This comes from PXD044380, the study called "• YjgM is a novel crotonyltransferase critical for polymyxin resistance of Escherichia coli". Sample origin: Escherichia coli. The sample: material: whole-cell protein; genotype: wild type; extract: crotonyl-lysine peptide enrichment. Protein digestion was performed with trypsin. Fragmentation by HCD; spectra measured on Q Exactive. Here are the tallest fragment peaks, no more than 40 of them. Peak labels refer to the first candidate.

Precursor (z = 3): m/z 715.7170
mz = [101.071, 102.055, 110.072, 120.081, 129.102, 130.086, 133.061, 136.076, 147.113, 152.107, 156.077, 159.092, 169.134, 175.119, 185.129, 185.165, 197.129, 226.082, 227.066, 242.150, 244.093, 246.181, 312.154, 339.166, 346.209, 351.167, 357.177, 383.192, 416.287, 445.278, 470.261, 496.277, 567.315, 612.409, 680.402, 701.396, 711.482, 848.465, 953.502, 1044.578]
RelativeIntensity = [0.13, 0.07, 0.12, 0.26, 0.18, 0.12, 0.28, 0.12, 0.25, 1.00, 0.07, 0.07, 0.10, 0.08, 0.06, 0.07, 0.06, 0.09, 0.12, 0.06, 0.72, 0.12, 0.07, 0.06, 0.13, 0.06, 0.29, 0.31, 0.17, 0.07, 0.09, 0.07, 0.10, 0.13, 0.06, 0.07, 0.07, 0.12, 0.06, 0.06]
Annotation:
m/z 147.113: y1
m/z 346.209: y3
m/z 445.278: y4
m/z 701.396: y6
m/z 848.465: y7
m/z 383.192: b3
m/z 496.277: b4
m/z 567.315: b5
m/z 680.402: b6
m/z 129.102: y1-H2O
m/z 130.086: y1-NH3
m/z 101.071: Q immonium
m/z 120.081: F immonium
Call: ADK(+68.03)IAIVNM(+15.99)GSLFQQVAQK (0.90)
Modifications: crotonylation on K3 and oxidation on M9; Chemical formula: C95H157N25O29S; Explained intensity: 30%; Bond coverage: 9 of 18; From protein: Chaperone protein Skp (skp, P0AEU9); Observed mass: 2144.129 Da; Peptide ends: one end was not made by the enzyme; Residues the ladder does not order: A1-K3, V7-L12, A17-Q18